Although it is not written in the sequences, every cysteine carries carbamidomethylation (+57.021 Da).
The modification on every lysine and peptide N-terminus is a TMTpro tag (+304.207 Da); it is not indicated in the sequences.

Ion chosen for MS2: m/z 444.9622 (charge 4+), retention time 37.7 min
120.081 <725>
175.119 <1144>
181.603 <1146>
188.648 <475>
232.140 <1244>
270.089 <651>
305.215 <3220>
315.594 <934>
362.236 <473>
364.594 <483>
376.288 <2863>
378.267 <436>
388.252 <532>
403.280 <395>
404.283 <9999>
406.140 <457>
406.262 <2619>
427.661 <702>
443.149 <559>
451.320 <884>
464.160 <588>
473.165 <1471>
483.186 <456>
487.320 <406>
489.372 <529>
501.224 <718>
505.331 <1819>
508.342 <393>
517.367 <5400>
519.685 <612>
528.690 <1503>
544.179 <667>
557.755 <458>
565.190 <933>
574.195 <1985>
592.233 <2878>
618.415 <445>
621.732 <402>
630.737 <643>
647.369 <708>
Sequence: VLISDSLDPCCR with a calcium ion in place of two protons (+37.947 Da) (unlocalised), 90%
Protein match: D-3-phosphoglycerate dehydrogenase (Phgdh, Q61753) | Location: 9-20 | Species: Mus musculus | Observed mass: 1775.820 Da
Fragment matches: y1 = 175.119 | y4 = 592.233 | y7 2+ = 473.165 | y9 2+ = 574.195 | y10 2+ = 630.737 | b1 = 404.283 | b2 = 517.367 | y5-NH3 2+ = 364.594 | y7-H2O 2+ = 464.160 | y9-H2O 2+ = 565.190 | y10-H2O 2+ = 621.732 | a1 = 376.288 | a2 = 489.372 | intact tag = 305.215

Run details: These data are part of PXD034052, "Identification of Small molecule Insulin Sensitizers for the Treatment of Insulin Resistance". The sample was obtained from Mus musculus. Sample details: multiplex: pooled TMTpro-16plex channels of mixed experimental conditions. Digestion protease: trypsin. The measurements used Orbitrap Eclipse as the mass spectrometer and HCD for fragmentation.